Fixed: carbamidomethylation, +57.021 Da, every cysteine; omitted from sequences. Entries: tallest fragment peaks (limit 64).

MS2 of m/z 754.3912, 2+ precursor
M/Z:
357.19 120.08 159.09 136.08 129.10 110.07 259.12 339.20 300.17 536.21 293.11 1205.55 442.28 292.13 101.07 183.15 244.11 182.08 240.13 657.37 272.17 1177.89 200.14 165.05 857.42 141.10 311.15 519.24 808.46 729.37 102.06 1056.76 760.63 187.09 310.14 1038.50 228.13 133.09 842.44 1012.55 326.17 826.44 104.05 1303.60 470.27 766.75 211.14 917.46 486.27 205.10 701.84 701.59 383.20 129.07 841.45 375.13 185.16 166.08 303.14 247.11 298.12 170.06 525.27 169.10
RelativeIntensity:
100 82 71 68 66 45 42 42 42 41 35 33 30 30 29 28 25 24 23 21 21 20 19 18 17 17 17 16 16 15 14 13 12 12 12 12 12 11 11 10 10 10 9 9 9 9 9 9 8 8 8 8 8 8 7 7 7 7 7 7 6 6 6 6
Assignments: y1 +Y (182.08); y2 +Q (310.14); y8 (1038.50); b2 +LW (300.17); b3 +G (357.19); b4 +L (470.27); b7 +PLQ (808.46); b9 +FG (1012.55); y2-H2O (292.13); y2-NH3 (293.11); y4-NH3 (536.21); a2 (272.17); a4 (442.28); PLQ internal (339.20); PLQF internal (486.27); QFGW internal (519.24); PLQFGW internal (729.37); immonium Q (101.07); immonium F (120.08); immonium Y (136.08); immonium W (159.09)
Sequence: LWGLPLQFGWQY, 99%
Modified residues: none
Calculated mass: 1506.7660 Da
Share of listed intensity explained: 52%
Backbone bonds with an ion: 7 of 11
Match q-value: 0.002
Neutral mass: 1506.768 Da
Order not fixed by the main ion series: L1-W2, P5-Q7, F8-G9

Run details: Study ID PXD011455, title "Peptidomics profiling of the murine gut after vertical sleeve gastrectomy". The origin of the sample is Mus musculus. Sample conditions: extract: 80% acetonitrile supernatant, HLB solid phase extraction, reduced and alkylated peptides. Was there a digestion step? No, the peptides were measured without protease treatment. Spectra were acquired on Q Exactive.